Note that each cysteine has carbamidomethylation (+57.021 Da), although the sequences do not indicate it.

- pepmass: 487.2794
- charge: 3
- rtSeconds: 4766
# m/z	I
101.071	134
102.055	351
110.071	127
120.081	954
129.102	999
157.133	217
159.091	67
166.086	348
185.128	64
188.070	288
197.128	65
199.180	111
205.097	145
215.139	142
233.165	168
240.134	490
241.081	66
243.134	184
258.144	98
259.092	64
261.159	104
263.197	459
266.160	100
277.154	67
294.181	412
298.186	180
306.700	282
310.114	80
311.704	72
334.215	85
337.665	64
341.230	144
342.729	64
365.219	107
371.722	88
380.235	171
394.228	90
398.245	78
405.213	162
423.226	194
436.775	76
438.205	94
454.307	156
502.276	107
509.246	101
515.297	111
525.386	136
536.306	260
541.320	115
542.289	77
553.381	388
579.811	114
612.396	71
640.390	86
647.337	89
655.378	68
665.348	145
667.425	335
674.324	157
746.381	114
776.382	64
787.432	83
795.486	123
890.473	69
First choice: ALRLVNQEIEKF (99%)
Mods: none
Elemental formula: C66H110N18O19
Monoisotopic mass: 1458.8195 Da
Precursor mass error: -2.1 ppm
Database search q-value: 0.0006
Organism: Homo sapiens
Specificity: one end was not made by the enzyme
Fragment assignments:
166.086 y1 +F
294.181 y2 +K
423.226 y3 +E
536.306 y4 +I
665.348 y5 +E
185.128 b2 +AL
341.230 b3 +R
553.381 b5 +LV
667.425 b6 +N
334.215 b6++
795.486 b7 +Q
398.245 b7++
277.154 y2-NH3
405.213 y3-H2O
647.337 y5-H2O
776.382 y6-NH3
157.133 a2
525.386 a5
101.071 imm. Q
102.055 imm. E
120.081 imm. F

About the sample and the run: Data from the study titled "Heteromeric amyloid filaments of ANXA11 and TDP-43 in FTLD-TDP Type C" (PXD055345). This sample is of Homo sapiens origin. The sample: material: prefrontal cortex, sarkosyl-insoluble filament extract; clinical group: FTLD-TDP type C; extract: sarkosyl-insoluble, chymotrypsin digest; fraction: 4. Digestion of the proteins employed chymotrypsin. Recorded with HCD fragmentation (instrument: Q Exactive Plus).